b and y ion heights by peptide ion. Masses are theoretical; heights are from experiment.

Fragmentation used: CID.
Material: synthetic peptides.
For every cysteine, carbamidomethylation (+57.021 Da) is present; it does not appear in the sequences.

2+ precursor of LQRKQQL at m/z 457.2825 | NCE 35
[242.15,200] = b_2
[260.16,40] = y_2
[327.71,180] = b_5++
[336.71,80] = y_5++
[388.22,20] = y_3
[391.74,390] = b_6++
[398.25,80] = b_3
[400.74,999] = y_6++
[516.31,40] = y_4
[526.35,230] = b_4
[654.40,250] = b_5
[672.42,120] = y_5
[782.46,10] = b_6
[800.47,20] = y_6

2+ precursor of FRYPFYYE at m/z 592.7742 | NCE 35
[304.18,60] = b_2
[311.12,529] = y_2
[356.18,10] = b_5++
[437.72,80] = b_6++
[467.24,80] = b_3
[474.19,100] = y_3
[519.24,999] = y_7++
[564.29,310] = b_4
[621.26,20] = y_4
[711.36,220] = b_5
[718.31,80] = y_5
[874.42,719] = b_6
[881.37,100] = y_6
[1037.49,370] = b_7

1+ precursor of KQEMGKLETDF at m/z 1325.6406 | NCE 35
[517.24,20] = b_4
[574.27,30] = b_5
[702.36,200] = b_6
[752.38,50] = y_6
[809.40,110] = y_7
[815.44,130] = b_7
[940.44,120] = y_8
[944.49,350] = b_8
[1045.53,230] = b_9
[1069.49,100] = y_9
[1160.56,999] = b_10
[1197.55,50] = y_10

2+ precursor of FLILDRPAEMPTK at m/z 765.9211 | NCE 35
[248.16,40] = y_2
[261.16,120] = b_2
[338.67,20] = y_6++
[345.21,290] = y_3
[374.24,120] = b_3
[379.73,80] = b_6++
[387.20,30] = y_7++
[428.26,30] = b_7++
[463.78,30] = b_8++
[465.25,70] = y_8++
[476.25,500] = y_4
[487.33,80] = b_4
[522.76,20] = y_9++
[528.30,30] = b_9++
[579.30,130] = y_10++
[593.82,60] = b_10++
[602.35,180] = b_5
[605.30,50] = y_5
[635.84,430] = y_11++
[642.34,80] = b_11++
[676.33,50] = y_6
[692.87,260] = b_12++
[758.46,220] = b_6
[773.39,80] = y_7
[855.51,20] = b_7
[926.55,150] = b_8
[929.49,549] = y_8
[1044.51,210] = y_9
[1055.59,979] = b_9
[1157.60,290] = y_10
[1186.63,999] = b_10
[1270.68,190] = y_11
[1283.68,20] = b_11
[1383.77,110] = y_12
[1384.73,230] = b_12